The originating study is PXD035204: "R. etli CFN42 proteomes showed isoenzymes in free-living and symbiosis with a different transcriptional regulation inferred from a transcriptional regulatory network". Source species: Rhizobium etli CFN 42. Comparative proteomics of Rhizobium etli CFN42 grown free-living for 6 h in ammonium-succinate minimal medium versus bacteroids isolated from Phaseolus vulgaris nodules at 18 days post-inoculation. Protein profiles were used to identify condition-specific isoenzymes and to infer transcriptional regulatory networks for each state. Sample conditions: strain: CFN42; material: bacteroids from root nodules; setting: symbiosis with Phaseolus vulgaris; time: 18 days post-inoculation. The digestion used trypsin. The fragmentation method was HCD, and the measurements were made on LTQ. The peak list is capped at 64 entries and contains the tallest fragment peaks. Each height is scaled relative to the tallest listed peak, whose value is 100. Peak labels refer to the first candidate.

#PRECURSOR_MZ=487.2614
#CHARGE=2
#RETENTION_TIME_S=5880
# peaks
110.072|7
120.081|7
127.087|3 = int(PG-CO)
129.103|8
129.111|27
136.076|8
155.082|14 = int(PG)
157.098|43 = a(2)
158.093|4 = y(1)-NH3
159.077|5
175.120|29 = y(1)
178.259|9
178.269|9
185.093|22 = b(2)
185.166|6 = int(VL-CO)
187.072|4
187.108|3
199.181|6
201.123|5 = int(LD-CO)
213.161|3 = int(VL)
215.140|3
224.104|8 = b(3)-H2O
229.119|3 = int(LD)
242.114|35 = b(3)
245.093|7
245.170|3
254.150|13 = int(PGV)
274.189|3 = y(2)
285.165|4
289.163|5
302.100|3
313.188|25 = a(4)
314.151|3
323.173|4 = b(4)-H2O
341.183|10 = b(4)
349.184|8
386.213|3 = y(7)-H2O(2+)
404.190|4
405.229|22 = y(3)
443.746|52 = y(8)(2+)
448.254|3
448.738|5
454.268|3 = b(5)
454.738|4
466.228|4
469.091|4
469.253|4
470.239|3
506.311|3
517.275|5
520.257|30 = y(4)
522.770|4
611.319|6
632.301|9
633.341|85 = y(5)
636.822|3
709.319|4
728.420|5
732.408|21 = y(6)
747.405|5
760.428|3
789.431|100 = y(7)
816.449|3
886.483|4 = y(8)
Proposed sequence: SPGVLDMVR
Match confidence: firm, 99%
Next best: none in contention
Modified residues: none
Elemental formula: C41H72N12O13S
Calculated monoisotopic mass: 972.5063 Da
Mass error: +2.0 ppm
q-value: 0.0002
Protein: histidine kinase (phoR, Q2KCV9)
Position in protein: 81-89
Species: Rhizobium etli